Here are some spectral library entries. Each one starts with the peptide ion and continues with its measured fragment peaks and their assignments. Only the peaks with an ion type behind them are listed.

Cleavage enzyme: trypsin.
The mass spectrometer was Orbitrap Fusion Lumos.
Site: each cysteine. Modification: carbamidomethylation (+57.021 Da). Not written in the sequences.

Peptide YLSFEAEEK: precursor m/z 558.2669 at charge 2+
[120.0803,2%] (imm. F)
[129.1021,3%] (y1-H2O)
[136.0755,78%] (imm. Y)
[147.1126,3%] (y1)
[201.0869,2%] (internal-EA)
[201.1231,2%] (internal-LS)
[207.1124,6%] (internal-SF-CO)
[235.1074,5%] (internal-SF)
[249.1592,73%] (a2)
[258.1444,7%] (y2-H2O)
[259.0912,1%] (internal-EE)
[276.1548,11%] (y2)
[277.1183,2%] (internal-FE)
[277.1537,17%] (b2)
[330.1289,4%] (internal-EAE)
[346.1771,1%] (b3-H2O)
[348.1539,1%] (internal-FEA)
[364.1880,1%] (b3)
[387.1868,7%] (y3-H2O)
[405.1968,6%] (y3)
[435.1863,6%] (internal-SFEA)
[476.2357,17%] (y4)
[587.2631,4%] (y5-H2O)
[605.2761,14%] (y5)
[752.3447,14%] (y6)
[821.3667,4%] (y7-H2O)
[839.3761,100%] (y7)
[934.4523,3%] (y8-H2O)
[952.4611,15%] (y8)
Certainty: high

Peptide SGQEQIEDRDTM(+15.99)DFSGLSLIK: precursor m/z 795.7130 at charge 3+
[101.0708,63%] (imm. Q)
[117.0653,19%] (a2)
[120.0803,21%] (imm. F)
[129.1017,23%] (y1-H2O)
[130.0858,20%] (y1-NH3)
[145.0606,50%] (b2)
[147.1126,54%] (y1)
[186.0871,23%] (internal-GQ)
[240.0968,18%] (internal-QE-H2O)
[258.1077,34%] (internal-QE)
[260.1968,49%] (y2)
[273.1184,55%] (b3)
[373.2809,12%] (y3)
[402.1616,25%] (b4)
[460.3129,24%] (y4)
[630.4147,17%] (y6)
[717.4414,37%] (y7)
[807.3920,12%] (y14^2)
[864.5158,19%] (y8)
[928.4572,56%] (y16^2)
[979.5544,11%] (y9)
[1057.0068,38%] (y18^2)
[1742.8279,100%] (y15)
[1791.9084,58%] (y16-CH4SO)
[1983.9604,36%] (y17)
[2049.0090,70%] (y18-CH4SO)
Certainty: high

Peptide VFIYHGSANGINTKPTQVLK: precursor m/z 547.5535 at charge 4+
[110.0712,22%] (imm. H)
[120.0806,52%] (imm. F)
[129.1021,33%] (y1-H2O)
[130.0863,8%] (y1-NH3)
[136.0756,14%] (imm. Y)
[147.1125,15%] (y1)
[219.1488,46%] (a2)
[247.1434,12%] (b2)
[260.1960,9%] (y2)
[301.1302,9%] (internal-YH)
[327.1644,11%] (internal-PTQ)
[414.2130,12%] (internal-IYH)
[426.2351,10%] (internal-PTQV)
[685.4239,82%] (y6)
[1028.6055,11%] (y9)
[1527.8495,59%] (y15)
[1646.8988,9%] (y16-H2O)
[1664.9039,100%] (y16)
[1809.9442,8%] (y17-H2O)
[1827.9690,29%] (y17)
[1941.0505,26%] (y18)
[2088.1172,49%] (y19)
Certainty: high